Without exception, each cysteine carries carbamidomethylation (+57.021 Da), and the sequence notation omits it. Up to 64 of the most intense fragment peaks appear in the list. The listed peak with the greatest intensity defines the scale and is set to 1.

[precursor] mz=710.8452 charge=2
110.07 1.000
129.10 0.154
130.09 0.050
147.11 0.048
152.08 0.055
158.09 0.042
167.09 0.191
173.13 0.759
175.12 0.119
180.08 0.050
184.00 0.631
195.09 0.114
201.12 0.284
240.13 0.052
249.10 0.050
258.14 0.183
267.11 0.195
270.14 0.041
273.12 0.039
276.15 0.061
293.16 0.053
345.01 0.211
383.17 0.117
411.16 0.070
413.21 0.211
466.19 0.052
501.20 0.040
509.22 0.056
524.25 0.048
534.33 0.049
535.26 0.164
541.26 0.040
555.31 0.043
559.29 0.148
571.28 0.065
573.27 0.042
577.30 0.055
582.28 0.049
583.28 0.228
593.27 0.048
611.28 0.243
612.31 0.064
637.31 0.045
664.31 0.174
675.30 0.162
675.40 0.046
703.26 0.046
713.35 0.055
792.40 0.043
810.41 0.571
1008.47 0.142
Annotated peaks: y1 (147.11), y2 (276.15), y3 (413.21), y4 (541.26), y5 (612.31), y6 (713.35), y7 (810.41), b2 (201.12), b6 (611.28), b10 (1008.47), b11^2+ (573.27), y1-H2O (129.10), y1-NH3 (130.09), y2-H2O (258.14), y4-NH3 (524.25), y7-H2O (792.40), b3-H2O (270.14), b6-H2O (593.27), a2 (173.13), a6 (583.28), GH-CO internal (167.09), GH internal (195.09), HE-H2O internal (249.10), HE internal (267.11), SEGH internal (411.16), PTAQH internal (535.26), PTAQHE internal (664.31), imm(H) (110.07)
Matches: {"SLSEGHPTAQHEK": "near certain"}
Molecular formula: C59H93N19O22 | Precursor mass error: +1.1 ppm | Source protein: Very long-chain specific acyl-CoA dehydrogenase, mitochondrial (ACADVL, P49748) | Stretches of unproven order: S1-L2, S3-H6

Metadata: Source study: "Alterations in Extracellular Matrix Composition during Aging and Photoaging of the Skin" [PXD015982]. Biological source: Homo sapiens. Experimental condition: material: skin, inner arm (sun-protected); extract: cellular fraction (NaCl/CHAPS). Digestion enzyme: trypsin. Measurements were performed with LTQ Orbitrap Velos as the instrument.